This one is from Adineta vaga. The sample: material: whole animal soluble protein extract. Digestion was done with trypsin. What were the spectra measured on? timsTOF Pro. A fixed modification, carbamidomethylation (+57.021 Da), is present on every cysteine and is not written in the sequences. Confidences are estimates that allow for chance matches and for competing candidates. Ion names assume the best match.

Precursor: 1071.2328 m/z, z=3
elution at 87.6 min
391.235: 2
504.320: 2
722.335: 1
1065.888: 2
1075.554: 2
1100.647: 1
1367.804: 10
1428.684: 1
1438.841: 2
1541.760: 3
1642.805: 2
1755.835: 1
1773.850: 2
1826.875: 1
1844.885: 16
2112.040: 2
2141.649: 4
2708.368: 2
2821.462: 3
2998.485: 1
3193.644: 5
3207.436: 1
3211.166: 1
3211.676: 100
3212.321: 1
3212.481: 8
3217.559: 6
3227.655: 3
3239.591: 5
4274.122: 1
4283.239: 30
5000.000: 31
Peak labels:
391.235	y3
504.320	y4
1100.647	y9
1367.804	y12
1438.841	y13
722.335	b6
1428.684	b13
1541.760	b14
1642.805	b15
1773.850	b16
1844.885	b17
2112.040	b20
2708.368	b25
2821.462	b26
1755.835	b16-H2O
1826.875	b17-H2O
Proposed sequence: SKDLYDPTHGSKVLTMAPGLNQLQILPFK, 90%
PTMs: none; Monoisotopic mass: 3210.7111 Da; Precursor error: -10.7 ppm; Matched intensity: 20%; Cleavages seen: 9 of 28; Measured neutral mass: 3210.677 Da